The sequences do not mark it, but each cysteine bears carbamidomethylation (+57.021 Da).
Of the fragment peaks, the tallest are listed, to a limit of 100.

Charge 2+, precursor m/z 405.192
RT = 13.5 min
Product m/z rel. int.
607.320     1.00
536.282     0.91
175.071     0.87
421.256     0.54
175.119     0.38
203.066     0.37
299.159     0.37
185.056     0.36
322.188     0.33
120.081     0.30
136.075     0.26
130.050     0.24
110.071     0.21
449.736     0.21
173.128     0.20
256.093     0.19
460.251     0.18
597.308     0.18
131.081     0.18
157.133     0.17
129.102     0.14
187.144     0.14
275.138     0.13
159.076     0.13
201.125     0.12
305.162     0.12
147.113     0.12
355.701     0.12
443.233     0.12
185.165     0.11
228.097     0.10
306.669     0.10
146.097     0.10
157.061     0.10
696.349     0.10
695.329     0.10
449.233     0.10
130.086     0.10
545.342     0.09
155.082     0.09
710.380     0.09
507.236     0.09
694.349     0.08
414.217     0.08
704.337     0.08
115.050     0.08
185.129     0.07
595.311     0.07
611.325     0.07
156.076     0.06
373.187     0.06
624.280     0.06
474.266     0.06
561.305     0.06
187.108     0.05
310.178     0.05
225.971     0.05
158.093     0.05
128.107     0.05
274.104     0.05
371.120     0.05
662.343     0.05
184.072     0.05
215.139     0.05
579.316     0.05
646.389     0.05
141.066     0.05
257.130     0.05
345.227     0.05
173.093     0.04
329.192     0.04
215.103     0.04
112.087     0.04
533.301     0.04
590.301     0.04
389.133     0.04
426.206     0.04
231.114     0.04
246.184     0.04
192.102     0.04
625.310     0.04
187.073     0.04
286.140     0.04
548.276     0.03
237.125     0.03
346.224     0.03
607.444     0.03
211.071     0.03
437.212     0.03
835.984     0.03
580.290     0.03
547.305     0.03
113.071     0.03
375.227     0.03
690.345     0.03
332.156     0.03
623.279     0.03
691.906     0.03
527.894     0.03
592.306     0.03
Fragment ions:
| m/z | ion |
|---|---|
| 112.09 | R-NH3 immonium |
| 120.08 | F immonium |
| 131.08 | internal-SA-CO |
| 141.07 | internal-SA-H2O |
| 158.09 | y1-NH3 |
| 159.08 | internal-SA |
| 175.07 | a2 |
| 175.12 | y1 |
| 185.06 | b2-H2O |
| 187.07 | internal-AD |
| 187.11 | internal-DV-CO |
| 203.07 | b2 |
| 215.10 | internal-DV |
| 256.09 | b3-H2O |
| 274.10 | b3 |
| 286.14 | internal-ADV |
| 305.16 | y2-NH3 |
| 322.19 | y2 |
| 371.12 | b4-H2O |
| 389.13 | b4 |
| 421.26 | y3 |
| 536.28 | y4 |
| 607.32 | y5 |
| 694.35 | y6 |
Call: DSADVFR
Match probability: 99%
Elemental formula: C34H52N10O13
Theoretical neutral mass: 808.3715 Da
Matched intensity: 50%
Bonds covered: 6 of 6
Residues whose order the peaks leave open: none

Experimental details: organism=Scophthalmus maximus. Sample conditions: material: liver lipid droplets; time: 48 hours post-injection; treatment: PBS injection (control). The protein sample was treated with trypsin for digestion. Acquisition details: instrument Q Exactive HF, fragmentation HCD.